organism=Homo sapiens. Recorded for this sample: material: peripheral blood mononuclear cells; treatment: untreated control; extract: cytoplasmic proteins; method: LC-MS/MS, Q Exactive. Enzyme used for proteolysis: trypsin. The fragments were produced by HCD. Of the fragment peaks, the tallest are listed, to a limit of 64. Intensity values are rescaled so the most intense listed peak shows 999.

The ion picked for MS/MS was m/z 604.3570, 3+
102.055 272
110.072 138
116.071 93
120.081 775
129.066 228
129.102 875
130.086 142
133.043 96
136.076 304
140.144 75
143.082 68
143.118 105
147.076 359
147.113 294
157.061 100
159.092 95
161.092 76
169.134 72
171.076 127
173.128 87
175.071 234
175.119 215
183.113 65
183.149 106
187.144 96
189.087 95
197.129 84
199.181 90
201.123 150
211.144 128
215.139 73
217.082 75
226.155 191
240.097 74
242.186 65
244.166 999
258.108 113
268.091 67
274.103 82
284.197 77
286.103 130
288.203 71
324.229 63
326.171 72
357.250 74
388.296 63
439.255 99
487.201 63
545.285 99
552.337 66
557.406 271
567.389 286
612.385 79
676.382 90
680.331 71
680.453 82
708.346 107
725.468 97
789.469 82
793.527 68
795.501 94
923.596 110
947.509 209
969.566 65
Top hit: SSTSEGLLLKIDPLLPK 0.90
Mods: none | Calculated mass: 1810.0452 Da | Precursor error: +2.2 ppm | Bond coverage: 7 of 16 | Protein's organism: Homo sapiens | Order taken from the database: T3-L9, I11-D12, P13-L14
Assigned peaks: y2 = 244.166, y1-H2O = 129.102, a2 = 147.076, y1 = 147.113, y5 = 567.389, Imm-E = 102.055, b2 = 175.071, y2-H2O = 226.155, y1-NH3 = 130.086, b3-H2O = 258.108, y8 = 923.596, b2-H2O = 157.061, internal-IDPL = 439.255, y7 = 795.501, internal-SEG = 274.103, y5++ = 284.197, y3 = 357.250, internal-IDP = 326.171, internal-PLL = 324.229